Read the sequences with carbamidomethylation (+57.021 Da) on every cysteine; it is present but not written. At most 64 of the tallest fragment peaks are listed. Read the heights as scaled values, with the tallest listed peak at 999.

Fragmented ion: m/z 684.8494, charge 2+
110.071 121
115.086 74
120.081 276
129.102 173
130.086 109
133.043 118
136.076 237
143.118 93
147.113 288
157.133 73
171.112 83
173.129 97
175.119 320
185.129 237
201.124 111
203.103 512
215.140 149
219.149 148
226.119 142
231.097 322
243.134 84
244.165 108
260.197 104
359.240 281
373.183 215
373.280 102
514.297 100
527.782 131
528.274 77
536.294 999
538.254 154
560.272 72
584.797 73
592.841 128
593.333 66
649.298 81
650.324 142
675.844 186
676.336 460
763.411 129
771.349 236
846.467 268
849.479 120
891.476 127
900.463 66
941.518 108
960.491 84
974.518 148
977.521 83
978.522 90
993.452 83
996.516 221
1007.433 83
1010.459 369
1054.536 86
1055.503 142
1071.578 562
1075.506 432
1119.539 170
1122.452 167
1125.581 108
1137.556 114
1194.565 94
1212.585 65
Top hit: RTDFEVFDALR
Estimated confidence: very strong, 99%
Could also be: none close
Calculated mass: 1367.6834 Da | Error: +0.6 ppm | Order taken from the database: T2-D3, F4-E5, V6-D8, A9-L10
Annotated peaks: immonium F (120.08); y1 (175.12); y3 (359.24); b3 (373.18); b5 (649.30); precursor-H2O++ (675.84); precursor-NH3++ (676.34); y8 (996.52); b8 (1010.46); y10 (1212.59)

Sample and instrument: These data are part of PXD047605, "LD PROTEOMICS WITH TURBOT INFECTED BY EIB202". The biological source of the sample is Scophthalmus maximus. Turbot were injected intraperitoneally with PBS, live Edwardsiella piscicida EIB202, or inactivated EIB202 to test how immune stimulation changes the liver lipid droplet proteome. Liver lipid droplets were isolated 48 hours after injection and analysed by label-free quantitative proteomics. Sample details: material: liver lipid droplets; time: 48 hours post-injection; treatment: PBS injection (control). The protein sample was treated with trypsin for digestion. Instrument used: Q Exactive HF. Fragmentation used: HCD.